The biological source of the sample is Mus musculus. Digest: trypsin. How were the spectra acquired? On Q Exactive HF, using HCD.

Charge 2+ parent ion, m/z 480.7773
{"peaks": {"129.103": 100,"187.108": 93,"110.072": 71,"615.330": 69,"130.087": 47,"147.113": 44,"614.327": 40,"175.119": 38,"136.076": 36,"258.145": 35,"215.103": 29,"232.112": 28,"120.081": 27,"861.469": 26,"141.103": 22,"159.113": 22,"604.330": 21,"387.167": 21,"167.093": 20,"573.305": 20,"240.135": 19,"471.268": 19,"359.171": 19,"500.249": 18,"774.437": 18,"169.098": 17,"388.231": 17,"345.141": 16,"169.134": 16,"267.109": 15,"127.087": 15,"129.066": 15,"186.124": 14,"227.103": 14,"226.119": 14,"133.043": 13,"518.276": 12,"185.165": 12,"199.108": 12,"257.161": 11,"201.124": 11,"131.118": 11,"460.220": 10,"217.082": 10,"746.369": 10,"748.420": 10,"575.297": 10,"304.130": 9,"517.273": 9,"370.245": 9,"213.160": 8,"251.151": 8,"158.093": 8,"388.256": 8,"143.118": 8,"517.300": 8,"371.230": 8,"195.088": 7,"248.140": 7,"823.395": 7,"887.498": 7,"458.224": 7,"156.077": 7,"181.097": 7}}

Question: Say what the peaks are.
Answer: 147.113 -> y_1 +K | 388.256 -> y_3 +QL | 517.300 -> y_4 +E | 604.330 -> y_5 +S | 774.437 -> y_7 +GL | 861.469 -> y_8 +S | 187.108 -> b_2 +VS | 129.103 -> y_1-H2O | 130.087 -> y_1-NH3 | 370.245 -> y_3-H2O | 371.230 -> y_3-NH3 | 169.098 -> b_2-H2O | 226.119 -> b_3-H2O | 159.113 -> a_2 | 240.135 -> int SGL-H2O | 258.145 -> int SGL | 345.141 -> int SEQ | 458.224 -> int LSEQ

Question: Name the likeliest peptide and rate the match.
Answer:
#1 VSGLSEQLK 90%

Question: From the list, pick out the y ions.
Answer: y1, y3, y4, y5, y7 and y8.

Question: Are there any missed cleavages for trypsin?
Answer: It has none.